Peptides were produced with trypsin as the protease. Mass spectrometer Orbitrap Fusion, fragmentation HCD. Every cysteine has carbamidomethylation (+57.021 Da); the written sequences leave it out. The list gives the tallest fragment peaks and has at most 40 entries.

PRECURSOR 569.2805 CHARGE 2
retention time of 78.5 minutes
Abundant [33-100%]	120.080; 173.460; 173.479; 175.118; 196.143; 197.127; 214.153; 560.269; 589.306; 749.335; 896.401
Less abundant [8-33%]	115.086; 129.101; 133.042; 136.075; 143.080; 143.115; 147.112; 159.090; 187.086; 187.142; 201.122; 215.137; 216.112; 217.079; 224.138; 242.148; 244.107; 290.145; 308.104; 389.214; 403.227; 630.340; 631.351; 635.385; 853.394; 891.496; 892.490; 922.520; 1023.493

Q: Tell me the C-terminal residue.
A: R (arginine).

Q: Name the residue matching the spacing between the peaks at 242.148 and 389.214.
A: The distance between the peaks is 147.066, which fits the residue mass of phenylalanine (F), 147.068.

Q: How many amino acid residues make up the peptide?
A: Residues: 8.

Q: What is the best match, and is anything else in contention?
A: QLFCWLDR
Reliability: 0.99

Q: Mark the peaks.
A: 896.401 [y6] | 120.080 [imm. F] | 749.335 [y5] | 560.269 [p-H2O 2+] | 175.118 [y1] | 589.306 [y4] | 214.153 [a2] | 403.227 [y3] | 290.145 [y2] | 224.138 [b2-H2O] | 159.090 [imm. W] | 242.148 [b2] | 133.042 [imm. C(cam)] | 308.104 [internal FC] | 389.214 [b3]